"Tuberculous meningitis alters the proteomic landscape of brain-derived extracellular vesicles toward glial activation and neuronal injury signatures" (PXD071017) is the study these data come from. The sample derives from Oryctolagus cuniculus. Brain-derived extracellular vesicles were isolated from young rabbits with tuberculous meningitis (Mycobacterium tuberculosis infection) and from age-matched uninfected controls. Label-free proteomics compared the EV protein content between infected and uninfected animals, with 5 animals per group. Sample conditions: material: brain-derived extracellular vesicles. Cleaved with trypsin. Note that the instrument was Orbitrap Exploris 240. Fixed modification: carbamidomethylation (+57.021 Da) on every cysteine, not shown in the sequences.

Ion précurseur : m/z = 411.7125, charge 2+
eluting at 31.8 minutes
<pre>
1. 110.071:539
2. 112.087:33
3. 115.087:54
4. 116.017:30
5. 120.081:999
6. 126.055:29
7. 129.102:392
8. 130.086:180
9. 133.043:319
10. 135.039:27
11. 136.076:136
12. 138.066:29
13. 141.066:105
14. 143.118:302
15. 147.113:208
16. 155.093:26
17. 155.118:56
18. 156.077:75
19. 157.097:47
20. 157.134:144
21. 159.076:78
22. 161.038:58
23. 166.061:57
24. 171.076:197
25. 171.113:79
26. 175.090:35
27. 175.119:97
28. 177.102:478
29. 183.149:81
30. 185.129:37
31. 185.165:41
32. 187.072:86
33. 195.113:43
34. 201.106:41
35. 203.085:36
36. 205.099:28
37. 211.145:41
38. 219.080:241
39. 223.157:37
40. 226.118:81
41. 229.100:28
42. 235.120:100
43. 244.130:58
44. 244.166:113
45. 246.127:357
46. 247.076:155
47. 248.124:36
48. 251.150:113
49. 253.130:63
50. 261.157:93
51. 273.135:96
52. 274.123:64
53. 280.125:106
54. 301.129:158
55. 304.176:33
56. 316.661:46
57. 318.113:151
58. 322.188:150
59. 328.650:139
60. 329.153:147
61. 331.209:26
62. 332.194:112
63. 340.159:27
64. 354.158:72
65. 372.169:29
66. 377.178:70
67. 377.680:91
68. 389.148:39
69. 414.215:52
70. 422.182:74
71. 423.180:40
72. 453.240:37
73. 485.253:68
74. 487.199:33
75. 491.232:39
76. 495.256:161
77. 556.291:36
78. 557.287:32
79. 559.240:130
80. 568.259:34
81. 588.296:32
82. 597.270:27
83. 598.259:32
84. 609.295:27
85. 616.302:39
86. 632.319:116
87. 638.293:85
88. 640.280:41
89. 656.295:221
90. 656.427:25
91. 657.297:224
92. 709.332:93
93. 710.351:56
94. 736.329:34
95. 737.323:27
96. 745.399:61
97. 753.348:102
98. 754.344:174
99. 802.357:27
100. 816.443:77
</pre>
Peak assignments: imm F = 120.081 | y1-H2O = 129.102 | y1-NH3 = 130.086 | imm C(cam) = 133.043 | y1 = 147.113 | a2 = 157.134 | b2 = 185.129 | y2 = 244.166 | b3 = 332.194 | y4 = 491.232 | y5 = 638.293 | y6 = 709.332
Best match: IAFSCPK
Assignment confidence: 0.98
Also possible: none
Modifications: only the fixed ones
Chemical formula: C37H59N9O10S
Monoisotopic mass: 821.4106 Da
Mass error: -0.1 ppm
Intensity explained: 26%
Backbone bonds with an ion: 5 of 6
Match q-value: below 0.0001
Protein match: Nucleoredoxin (NXN, G1SH26)
Position in protein: 549-555
Taxon: Oryctolagus cuniculus
Precursor neutral mass: 821.410 Da
Order not fixed by the main ion series: S4-C5
Probably co-isolated: GFCLPPHCSR (3+, m/z 410.85): y1 = 175.119 | b2 = 205.099 | y3 = 422.182 | y4 = 559.240 | y5 = 656.295 | y6 = 753.348